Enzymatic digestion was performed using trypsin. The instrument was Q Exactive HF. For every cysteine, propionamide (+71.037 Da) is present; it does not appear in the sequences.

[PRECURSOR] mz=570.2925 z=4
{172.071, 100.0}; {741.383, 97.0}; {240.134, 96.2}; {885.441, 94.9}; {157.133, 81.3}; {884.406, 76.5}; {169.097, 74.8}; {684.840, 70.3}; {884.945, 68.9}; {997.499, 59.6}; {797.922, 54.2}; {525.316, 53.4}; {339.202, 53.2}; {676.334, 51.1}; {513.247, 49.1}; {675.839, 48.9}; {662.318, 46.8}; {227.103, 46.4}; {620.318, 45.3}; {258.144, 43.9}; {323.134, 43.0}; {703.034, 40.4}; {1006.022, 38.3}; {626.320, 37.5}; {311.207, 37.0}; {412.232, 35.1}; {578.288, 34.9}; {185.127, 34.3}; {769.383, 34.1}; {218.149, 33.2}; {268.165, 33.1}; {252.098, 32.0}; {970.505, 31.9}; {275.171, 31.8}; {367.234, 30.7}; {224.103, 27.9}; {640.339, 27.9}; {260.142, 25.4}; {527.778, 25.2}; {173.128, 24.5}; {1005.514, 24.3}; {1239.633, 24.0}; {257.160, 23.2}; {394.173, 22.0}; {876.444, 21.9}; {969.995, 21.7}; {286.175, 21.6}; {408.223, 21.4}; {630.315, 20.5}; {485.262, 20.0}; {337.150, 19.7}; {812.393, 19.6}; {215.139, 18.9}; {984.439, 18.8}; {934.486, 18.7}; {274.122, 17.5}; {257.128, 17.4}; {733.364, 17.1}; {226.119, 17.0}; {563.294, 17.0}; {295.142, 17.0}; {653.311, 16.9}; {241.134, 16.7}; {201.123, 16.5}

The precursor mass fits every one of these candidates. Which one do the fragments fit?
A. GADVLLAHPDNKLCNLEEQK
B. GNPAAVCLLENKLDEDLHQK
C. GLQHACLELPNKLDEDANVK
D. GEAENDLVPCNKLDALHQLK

Choice B (GNPAAVCLLENKLDEDLHQK).

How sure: 99%
Peaks accounted for: 169.097 int PA | 172.071 b2 | 240.134 int PAA | 241.134 a3 | 252.098 b3-NH3 | 257.128 y6³⁺ | 257.160 y2-H2O | 258.144 y2-NH3 | 274.122 int VC | 275.171 y2 | 323.134 b4-NH3 | 339.202 int PAAV | 394.173 b5-NH3 | 412.232 y3 | 513.247 int PAAVC | 525.316 y4 | 563.294 y9²⁺ | 620.318 y10²⁺ | 640.339 y5 | 675.839 y11-H2O²⁺ | 676.334 y11-NH3²⁺ | 684.840 y11²⁺ | 703.034 y18³⁺ | 741.383 y12²⁺ | 769.383 y6 | 797.922 y13²⁺ | 876.444 y14-NH3²⁺ | 884.406 y7 | 884.945 y14²⁺ | 885.441 y14²⁺ 13C | 934.486 y15²⁺ | 969.995 y16²⁺ | 970.505 y16²⁺ 13C | 997.499 y8 | 1005.514 y17²⁺ | 1006.022 y17²⁺ 13C | 1239.633 y10